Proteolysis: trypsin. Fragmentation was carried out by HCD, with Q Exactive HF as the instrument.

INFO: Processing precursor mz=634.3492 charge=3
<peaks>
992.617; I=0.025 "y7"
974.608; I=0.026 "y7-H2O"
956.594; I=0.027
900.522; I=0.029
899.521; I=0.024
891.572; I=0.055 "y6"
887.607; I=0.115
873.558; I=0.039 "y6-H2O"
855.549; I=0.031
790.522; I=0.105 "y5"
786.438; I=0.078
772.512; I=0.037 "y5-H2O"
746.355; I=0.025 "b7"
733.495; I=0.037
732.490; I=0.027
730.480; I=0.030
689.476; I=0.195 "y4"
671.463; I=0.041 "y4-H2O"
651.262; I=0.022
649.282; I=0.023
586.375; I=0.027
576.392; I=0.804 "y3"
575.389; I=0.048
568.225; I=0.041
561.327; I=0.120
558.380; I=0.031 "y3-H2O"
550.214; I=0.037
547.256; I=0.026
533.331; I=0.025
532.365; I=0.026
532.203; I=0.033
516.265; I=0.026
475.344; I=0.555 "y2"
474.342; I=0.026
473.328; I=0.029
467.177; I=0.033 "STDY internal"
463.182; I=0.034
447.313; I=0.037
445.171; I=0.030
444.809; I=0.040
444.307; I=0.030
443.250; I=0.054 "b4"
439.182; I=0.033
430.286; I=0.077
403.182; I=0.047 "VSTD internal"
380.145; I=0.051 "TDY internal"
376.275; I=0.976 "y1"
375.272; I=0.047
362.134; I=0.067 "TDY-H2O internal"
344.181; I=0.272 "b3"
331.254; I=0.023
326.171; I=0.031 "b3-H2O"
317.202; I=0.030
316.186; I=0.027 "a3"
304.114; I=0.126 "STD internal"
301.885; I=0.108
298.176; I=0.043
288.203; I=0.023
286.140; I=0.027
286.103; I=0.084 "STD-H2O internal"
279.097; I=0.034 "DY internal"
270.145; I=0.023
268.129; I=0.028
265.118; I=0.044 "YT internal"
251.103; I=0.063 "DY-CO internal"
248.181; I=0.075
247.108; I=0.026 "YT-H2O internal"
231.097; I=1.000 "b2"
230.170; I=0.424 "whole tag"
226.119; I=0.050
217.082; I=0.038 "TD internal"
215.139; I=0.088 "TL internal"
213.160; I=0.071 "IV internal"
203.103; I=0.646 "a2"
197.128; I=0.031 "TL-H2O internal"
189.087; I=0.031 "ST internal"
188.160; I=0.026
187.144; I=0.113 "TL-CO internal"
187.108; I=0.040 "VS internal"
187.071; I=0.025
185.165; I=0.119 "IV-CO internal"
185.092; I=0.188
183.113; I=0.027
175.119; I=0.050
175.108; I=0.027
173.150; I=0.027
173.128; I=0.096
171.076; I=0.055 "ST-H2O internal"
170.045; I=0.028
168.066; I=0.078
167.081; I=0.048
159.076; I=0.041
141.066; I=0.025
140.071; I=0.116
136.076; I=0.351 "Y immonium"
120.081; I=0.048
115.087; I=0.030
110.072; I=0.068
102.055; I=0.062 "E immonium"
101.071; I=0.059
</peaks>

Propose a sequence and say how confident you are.
* TEIVSTDYTTTLTVK(+229.16), 99%

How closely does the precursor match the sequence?
We calculate m/z 634.3487, so the error is +0.7 ppm.